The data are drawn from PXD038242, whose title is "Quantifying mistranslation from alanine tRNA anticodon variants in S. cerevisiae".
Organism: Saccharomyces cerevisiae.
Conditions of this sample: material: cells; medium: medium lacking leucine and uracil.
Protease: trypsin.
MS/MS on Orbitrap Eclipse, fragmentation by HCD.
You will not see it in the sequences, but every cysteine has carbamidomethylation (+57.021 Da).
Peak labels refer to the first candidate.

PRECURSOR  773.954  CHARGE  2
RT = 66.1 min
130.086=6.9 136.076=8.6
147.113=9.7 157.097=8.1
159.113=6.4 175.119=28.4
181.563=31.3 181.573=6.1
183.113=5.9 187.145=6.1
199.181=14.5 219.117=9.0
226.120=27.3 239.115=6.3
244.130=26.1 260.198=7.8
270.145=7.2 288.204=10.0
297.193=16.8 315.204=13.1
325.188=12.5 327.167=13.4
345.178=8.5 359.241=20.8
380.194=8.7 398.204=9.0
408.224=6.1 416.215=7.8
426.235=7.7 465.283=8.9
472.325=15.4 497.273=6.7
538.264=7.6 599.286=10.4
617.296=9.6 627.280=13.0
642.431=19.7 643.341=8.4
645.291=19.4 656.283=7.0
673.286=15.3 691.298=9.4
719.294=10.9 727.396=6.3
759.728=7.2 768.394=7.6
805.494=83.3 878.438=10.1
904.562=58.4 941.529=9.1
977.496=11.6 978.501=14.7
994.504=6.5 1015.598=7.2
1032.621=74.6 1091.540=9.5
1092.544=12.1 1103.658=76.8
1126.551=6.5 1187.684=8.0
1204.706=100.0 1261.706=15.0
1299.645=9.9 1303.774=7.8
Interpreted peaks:
136.076 imm(Y)
157.097 b2
175.119 y1
226.120 b3-H2O
244.130 b3
288.204 y2
325.188 b4-H2O
345.178 internal GSVT
359.241 y3
426.235 b5-H2O
472.325 y4
497.273 b6-H2O
642.431 y5
643.341 b7
805.494 y6
904.562 y7
1015.598 y8-NH3
1032.621 y8
1103.658 y9
1187.684 y10-NH3
1204.706 y10
1303.774 y11
Leading candidate: VGSVTAQVYK(ac)IALR, probability 0.99
Bonds covered: 12 of 13
Protein match: DNA-directed RNA polymerase III subunit RPC3 (RPC82, P32349)
Position in protein: 304-317
Species: Saccharomyces cerevisiae
Order taken from the database: V1-G2